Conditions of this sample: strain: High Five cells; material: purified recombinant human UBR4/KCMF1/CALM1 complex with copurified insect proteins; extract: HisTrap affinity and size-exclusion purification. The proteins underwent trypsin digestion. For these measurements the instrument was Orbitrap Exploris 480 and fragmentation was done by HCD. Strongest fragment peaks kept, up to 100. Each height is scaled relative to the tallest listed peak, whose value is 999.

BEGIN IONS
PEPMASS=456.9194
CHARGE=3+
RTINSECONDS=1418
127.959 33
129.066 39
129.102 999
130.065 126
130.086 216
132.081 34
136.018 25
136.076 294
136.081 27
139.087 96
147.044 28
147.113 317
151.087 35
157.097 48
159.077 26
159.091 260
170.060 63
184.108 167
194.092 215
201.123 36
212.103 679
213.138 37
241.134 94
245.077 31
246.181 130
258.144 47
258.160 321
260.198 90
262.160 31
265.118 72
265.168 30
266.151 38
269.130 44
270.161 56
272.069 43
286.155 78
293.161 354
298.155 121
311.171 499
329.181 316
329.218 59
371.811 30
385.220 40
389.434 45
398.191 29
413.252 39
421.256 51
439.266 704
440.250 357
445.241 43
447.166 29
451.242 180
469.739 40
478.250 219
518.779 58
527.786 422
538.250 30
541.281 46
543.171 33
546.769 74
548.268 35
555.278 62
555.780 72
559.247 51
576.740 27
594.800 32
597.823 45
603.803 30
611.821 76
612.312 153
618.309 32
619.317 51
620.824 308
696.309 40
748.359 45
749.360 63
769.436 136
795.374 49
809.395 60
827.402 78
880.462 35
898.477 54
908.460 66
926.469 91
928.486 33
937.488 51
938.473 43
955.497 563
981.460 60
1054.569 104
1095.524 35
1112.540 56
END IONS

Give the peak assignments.
y1 +K = 147.113, y2 +L = 260.198, y6 = 769.436, y6++ = 385.220, y7 +E = 898.477, y8 +G = 955.497, y8++ = 478.250, y9 +V = 1054.569, y9++ = 527.786, y10++ +W = 620.824, b9++ = 555.278, b10++ +L = 611.821, y1-H2O = 129.102, y1-NH3 = 130.086, y7-H2O = 880.462, y8-H2O = 937.488, y8-NH3 = 938.473, y8-NH3++ = 469.739, y9-H2O++ = 518.779, y10-NH3++ = 612.312, b2-NH3 = 298.155, b9-NH3++ = 546.769, precursor-NH3+++ = 451.242, immonium W = 159.091, b9++ isotope = 555.780

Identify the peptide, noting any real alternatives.
KWVGESERHLK, firm